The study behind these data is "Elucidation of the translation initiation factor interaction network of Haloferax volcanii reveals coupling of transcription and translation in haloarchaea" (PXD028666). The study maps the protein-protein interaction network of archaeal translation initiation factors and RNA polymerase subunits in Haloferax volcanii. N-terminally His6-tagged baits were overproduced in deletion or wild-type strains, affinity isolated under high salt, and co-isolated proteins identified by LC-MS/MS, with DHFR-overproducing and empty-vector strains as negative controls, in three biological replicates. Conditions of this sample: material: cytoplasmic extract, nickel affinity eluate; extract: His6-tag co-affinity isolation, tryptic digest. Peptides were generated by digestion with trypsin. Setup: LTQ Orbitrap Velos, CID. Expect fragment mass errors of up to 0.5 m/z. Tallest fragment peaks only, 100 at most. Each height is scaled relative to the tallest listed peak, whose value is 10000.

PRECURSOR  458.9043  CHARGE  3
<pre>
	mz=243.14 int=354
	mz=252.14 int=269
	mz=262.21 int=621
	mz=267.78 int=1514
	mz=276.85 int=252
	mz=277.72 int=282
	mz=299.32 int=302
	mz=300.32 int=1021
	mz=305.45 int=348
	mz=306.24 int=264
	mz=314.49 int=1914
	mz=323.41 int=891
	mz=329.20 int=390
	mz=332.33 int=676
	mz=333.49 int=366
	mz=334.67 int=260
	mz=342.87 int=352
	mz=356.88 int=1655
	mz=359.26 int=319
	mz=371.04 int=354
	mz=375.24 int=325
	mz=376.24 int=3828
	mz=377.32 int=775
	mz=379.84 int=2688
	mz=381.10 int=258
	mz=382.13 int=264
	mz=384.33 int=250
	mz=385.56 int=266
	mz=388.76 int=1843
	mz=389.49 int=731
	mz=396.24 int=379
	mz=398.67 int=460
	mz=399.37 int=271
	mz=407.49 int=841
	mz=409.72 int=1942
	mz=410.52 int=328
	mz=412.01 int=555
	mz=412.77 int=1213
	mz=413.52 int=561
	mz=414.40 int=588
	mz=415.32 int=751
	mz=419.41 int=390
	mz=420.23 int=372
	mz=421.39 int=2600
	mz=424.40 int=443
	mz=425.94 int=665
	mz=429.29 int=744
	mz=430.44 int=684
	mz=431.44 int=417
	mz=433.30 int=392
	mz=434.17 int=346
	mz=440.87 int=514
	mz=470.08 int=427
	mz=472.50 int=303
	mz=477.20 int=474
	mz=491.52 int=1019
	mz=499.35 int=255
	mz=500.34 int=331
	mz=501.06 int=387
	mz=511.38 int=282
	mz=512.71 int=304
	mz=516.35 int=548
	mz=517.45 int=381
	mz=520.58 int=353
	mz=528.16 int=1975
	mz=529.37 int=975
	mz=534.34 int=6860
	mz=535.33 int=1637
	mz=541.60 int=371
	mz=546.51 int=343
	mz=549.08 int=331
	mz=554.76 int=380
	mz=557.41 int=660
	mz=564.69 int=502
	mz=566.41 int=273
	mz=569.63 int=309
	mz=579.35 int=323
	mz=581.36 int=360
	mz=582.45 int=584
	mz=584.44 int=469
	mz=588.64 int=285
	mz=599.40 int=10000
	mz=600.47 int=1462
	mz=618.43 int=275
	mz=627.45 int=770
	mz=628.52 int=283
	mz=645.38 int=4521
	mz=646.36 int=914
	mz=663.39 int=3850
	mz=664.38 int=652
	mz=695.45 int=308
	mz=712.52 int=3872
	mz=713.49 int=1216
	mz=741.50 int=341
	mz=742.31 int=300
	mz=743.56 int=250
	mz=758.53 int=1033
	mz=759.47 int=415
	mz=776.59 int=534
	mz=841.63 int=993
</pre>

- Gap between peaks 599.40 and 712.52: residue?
  Between the peaks lies a gap of 113.12, matching leucine or isoleucine (L/I), for which the residue mass is 113.08.

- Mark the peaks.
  [(262.21, "y2"), (267.78, "y5²⁺"), (299.32, "b3"), (300.32, "b6²⁺"), (323.41, "y6-H2O²⁺"), (356.88, "b7²⁺"), (376.24, "y3"), (377.32, "y3 13C"), (379.84, "y7-H2O²⁺"), (388.76, "y7²⁺"), (421.39, "b8²⁺"), (491.52, "b10-H2O²⁺"), (534.34, "y5"), (535.33, "y5 13C"), (599.40, "b6"), (600.47, "b6 13C"), (663.39, "y6"), (664.38, "y6 13C"), (712.52, "b7"), (713.49, "b7 13C"), (841.63, "b8")]

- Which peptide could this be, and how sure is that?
  KAVNDALESANSR
Estimated confidence: 99%

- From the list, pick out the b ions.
  b3, b6, b7 and b8.